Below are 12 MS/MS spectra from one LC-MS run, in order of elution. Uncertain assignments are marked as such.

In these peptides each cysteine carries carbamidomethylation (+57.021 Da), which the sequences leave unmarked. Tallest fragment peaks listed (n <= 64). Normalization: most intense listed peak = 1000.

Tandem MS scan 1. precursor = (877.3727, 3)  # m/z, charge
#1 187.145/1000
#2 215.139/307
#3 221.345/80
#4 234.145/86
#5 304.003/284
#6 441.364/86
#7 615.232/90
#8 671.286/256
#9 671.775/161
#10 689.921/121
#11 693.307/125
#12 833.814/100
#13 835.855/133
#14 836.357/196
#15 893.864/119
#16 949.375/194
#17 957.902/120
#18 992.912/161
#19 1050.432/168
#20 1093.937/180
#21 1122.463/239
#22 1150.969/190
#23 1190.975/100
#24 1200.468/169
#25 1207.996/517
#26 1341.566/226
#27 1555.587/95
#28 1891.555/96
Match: unknown

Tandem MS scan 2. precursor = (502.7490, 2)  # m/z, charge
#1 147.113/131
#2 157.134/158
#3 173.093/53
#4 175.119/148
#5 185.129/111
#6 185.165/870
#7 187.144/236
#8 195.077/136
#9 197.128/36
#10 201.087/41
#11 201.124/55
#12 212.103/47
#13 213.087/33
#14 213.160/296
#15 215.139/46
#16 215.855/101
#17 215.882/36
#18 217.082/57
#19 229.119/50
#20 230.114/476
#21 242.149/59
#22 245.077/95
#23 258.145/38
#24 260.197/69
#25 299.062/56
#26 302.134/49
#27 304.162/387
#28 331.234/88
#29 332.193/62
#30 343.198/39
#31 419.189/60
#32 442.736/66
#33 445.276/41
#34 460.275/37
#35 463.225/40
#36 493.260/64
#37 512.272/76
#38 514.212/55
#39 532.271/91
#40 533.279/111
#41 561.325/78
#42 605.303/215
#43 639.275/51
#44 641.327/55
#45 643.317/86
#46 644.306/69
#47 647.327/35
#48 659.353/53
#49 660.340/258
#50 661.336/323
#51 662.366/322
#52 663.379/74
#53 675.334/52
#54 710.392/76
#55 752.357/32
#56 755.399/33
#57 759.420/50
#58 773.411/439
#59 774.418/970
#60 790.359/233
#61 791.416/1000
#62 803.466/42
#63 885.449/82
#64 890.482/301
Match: TIDEELER
Chance of being right: 45%
Alternative assignments: none
Fragment matches:
175.119  y1
187.144  a2
197.128  b2-H2O
215.139  b2
304.162  y2
675.334  y5
790.359  y6
Probably mixed in: IVETTEALK (2+, m/z 502.29): y1 147.113, b2 213.160, y2 260.197, y3 331.234, y4 460.275, y5 561.325, y7 791.416, y8 890.482

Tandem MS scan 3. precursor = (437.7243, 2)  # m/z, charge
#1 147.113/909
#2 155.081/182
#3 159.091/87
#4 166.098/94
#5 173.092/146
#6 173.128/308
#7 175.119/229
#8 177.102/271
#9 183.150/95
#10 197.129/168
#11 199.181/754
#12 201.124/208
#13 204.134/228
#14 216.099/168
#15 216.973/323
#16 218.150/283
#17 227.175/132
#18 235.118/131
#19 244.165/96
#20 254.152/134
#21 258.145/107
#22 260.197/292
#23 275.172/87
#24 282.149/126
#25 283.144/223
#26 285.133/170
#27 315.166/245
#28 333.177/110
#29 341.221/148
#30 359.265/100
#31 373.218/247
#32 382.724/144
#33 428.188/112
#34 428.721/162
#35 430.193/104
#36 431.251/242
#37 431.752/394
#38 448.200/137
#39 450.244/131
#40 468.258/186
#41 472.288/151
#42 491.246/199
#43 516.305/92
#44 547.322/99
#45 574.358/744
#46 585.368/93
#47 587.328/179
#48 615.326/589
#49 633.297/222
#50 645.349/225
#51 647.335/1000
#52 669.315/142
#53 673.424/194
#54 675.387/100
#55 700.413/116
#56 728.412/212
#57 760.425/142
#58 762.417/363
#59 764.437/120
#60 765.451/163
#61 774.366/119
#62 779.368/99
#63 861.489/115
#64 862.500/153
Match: QLGGWEGK
Chance of being right: 60%
Alternative assignments: none
Fragment matches:
147.113  y1
159.091  W immonium
204.134  y2
282.149  b3-NH3
315.166  y3-H2O
333.177  y3
428.721  precursor-H2O++
633.297  y6

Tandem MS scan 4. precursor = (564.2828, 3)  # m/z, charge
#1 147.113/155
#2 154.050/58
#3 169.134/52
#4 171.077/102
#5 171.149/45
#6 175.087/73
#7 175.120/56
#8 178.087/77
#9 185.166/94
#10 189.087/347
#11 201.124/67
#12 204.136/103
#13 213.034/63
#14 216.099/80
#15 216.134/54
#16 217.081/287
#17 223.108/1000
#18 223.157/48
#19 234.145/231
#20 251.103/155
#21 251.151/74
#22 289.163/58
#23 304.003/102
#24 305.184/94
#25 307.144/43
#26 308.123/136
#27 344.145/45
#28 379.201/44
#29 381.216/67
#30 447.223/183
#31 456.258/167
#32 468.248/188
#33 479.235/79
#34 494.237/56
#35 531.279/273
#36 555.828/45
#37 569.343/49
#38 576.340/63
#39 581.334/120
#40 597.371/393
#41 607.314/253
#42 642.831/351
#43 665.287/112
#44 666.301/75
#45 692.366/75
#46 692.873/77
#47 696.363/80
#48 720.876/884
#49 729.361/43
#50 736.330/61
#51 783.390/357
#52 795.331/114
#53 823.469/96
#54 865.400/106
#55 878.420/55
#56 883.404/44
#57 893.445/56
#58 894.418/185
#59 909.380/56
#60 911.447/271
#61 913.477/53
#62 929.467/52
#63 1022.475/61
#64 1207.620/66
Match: SYGVAPGPRDDAGTLSK
Chance of being right: 95%
Alternative assignments: none
Fragment matches:
147.113  y1
216.134  y2-H2O
223.108  a2
234.145  y2
251.103  b2
308.123  b3
576.340  y6
607.314  y12++
642.831  y13++
692.366  y14++
692.873  y14++ iso1
720.876  y15++
729.361  b8
Probably mixed in: SEQSDLSFSK (2+, m/z 564.26): b2 217.081, y3 381.216, y4 468.248, y5 581.334, y7 783.390, y8 911.447

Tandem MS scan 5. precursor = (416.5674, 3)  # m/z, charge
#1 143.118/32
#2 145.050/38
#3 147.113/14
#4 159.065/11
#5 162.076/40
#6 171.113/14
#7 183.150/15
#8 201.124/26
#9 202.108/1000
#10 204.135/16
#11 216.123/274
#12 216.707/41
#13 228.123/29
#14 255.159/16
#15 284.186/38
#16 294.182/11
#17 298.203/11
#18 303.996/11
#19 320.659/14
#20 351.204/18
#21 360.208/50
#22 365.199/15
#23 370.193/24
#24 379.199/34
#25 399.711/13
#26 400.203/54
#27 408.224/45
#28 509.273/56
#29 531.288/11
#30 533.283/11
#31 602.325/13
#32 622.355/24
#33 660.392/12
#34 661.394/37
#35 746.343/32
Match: GAVHPAIADQLR
Chance of being right: 75%
Alternative assignments: none
Fragment matches:
365.199  b4
531.288  y4
533.283  b6
602.325  y5

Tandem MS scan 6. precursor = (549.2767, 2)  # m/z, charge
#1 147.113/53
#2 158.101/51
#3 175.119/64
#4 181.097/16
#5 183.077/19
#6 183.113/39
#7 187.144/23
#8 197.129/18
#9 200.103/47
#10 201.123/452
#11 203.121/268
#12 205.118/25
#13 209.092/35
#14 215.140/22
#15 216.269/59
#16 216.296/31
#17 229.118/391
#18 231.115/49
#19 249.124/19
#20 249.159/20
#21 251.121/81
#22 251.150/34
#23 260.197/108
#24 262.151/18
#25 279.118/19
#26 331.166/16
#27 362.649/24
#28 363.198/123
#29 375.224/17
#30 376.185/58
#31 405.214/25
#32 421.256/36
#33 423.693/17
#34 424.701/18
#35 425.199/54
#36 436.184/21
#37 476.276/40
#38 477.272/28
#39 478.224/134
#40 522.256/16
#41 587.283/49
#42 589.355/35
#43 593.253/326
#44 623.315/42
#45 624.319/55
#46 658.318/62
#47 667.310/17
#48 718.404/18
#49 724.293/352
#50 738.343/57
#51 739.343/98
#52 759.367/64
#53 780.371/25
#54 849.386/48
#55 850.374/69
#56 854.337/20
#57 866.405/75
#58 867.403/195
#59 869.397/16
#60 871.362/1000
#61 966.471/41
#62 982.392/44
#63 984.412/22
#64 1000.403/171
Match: no confident match
Part of the spectrum fits: VEFMDDTSR (2+, m/z 550.24): y1 175.119, b2 229.118, y2 262.151, y3 363.198, b3 376.185, y4 478.224, y5 593.253, y6 724.293, y7 871.362, y8 1000.403

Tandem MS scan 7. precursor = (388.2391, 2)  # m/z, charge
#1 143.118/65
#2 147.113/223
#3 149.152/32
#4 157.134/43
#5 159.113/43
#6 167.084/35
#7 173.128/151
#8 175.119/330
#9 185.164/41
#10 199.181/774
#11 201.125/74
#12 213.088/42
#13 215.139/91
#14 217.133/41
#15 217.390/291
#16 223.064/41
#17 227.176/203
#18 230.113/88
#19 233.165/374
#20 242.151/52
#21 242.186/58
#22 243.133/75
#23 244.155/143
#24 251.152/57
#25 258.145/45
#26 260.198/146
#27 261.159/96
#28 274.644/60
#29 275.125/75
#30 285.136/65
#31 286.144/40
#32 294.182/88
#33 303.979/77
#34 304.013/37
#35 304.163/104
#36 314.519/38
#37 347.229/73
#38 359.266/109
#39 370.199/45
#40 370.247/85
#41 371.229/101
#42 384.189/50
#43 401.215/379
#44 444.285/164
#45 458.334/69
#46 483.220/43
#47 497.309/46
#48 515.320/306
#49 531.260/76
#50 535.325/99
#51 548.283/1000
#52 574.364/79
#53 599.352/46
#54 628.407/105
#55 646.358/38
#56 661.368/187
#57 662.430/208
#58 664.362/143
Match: FLAPSLK
Chance of being right: 95%
Alternative assignments: none
Fragment matches:
147.113  y1
233.165  a2
242.186  y2-H2O
260.198  y2
261.159  b2
347.229  y3
444.285  y4
497.309  y5-H2O
515.320  y5
628.407  y6

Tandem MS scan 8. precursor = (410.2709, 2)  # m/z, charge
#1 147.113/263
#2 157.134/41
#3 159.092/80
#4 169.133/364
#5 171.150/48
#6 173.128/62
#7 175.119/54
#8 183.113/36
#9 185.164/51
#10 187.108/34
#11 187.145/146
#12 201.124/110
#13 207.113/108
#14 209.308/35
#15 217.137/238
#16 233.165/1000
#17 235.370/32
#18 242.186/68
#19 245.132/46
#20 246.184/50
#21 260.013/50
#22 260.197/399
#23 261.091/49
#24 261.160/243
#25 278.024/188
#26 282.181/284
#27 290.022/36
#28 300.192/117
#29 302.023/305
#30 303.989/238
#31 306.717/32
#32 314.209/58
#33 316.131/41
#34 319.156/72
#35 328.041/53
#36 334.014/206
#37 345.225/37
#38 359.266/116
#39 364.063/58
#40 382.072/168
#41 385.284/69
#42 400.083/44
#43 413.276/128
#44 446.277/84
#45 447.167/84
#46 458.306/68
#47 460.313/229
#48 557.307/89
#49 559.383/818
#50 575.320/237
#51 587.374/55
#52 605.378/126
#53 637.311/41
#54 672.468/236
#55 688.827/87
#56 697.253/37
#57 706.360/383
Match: FLVTVIK
Chance of being right: 95%
Alternative assignments: none
Fragment matches:
147.113  y1
233.165  a2
242.186  y2-H2O
260.197  y2
261.160  b2
282.181  internal-VTV-H2O
300.192  internal-VTV
314.209  internal-LVT
359.266  y3
413.276  internal-LVTV
460.313  y4
559.383  y5
672.468  y6

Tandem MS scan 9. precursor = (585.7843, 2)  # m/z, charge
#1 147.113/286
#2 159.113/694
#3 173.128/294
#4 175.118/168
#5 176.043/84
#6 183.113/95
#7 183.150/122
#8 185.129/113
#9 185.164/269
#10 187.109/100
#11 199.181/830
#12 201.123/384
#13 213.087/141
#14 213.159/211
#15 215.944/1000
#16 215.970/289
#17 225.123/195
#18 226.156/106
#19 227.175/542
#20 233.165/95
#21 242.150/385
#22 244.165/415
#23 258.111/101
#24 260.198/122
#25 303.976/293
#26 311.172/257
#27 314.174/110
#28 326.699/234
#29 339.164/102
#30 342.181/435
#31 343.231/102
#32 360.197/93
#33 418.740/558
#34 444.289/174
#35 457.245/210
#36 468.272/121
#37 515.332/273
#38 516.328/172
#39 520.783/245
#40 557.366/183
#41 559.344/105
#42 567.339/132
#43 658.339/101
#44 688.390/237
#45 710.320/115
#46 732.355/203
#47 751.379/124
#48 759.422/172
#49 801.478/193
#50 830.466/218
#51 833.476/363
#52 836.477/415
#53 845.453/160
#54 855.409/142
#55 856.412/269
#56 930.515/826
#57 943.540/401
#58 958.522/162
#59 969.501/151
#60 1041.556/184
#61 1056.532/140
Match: no peptide assigned

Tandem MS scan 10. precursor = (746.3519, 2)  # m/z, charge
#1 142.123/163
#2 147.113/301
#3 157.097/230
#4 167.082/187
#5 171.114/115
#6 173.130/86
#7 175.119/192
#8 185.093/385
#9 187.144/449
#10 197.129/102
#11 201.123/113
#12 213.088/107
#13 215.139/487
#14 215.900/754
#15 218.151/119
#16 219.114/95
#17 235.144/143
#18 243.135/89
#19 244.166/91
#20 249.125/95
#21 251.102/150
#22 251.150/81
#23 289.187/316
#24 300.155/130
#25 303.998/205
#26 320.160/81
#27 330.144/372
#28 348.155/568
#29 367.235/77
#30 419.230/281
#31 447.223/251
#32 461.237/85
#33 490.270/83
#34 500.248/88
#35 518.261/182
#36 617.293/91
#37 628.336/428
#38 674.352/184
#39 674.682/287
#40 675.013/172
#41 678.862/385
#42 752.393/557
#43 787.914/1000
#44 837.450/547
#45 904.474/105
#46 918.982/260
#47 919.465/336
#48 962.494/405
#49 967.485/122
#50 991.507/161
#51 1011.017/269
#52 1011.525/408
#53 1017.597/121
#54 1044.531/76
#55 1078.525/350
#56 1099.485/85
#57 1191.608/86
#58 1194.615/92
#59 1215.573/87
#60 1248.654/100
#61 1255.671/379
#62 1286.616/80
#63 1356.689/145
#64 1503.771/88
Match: unassigned

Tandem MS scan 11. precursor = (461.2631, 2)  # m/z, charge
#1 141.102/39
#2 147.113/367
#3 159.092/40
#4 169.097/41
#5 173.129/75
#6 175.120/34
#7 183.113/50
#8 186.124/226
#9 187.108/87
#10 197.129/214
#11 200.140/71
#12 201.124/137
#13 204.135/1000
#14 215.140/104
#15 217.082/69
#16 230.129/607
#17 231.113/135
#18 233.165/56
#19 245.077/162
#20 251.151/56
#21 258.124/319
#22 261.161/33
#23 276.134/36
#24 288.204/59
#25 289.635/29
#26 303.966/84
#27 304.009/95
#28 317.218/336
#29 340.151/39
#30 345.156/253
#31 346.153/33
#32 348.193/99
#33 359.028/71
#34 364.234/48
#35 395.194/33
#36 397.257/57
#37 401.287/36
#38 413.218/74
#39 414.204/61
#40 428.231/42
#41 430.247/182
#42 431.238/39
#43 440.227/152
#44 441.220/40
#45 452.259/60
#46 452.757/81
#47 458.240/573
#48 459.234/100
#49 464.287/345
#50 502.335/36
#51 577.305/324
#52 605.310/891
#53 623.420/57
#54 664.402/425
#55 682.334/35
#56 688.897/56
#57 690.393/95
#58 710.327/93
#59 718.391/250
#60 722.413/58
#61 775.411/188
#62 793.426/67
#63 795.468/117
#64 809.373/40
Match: unassigned

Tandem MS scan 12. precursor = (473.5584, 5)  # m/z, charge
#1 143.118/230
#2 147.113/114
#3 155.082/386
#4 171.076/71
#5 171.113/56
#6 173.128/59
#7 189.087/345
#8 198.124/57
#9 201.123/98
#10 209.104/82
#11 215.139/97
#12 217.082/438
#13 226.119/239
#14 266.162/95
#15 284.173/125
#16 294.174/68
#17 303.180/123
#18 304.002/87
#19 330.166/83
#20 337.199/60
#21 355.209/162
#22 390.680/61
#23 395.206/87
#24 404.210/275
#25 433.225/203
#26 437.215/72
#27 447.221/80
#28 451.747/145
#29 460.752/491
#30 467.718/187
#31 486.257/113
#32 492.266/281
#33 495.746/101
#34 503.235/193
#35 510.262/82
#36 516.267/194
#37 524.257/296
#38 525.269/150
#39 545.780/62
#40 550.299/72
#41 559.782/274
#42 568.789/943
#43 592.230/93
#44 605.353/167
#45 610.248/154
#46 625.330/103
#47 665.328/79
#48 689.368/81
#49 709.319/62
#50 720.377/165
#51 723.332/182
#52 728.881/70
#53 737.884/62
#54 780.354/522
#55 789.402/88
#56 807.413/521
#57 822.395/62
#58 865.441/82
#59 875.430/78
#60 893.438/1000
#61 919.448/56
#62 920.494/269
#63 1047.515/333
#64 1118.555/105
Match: unassigned

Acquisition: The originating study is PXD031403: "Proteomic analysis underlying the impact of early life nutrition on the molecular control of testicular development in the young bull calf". The analysed material came from Bos taurus. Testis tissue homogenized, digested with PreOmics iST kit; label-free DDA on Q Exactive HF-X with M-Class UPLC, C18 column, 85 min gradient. Sample conditions: material: testes parenchyma. The peptides come from proteins digested with trypsin. Note that fragmentation was by HCD.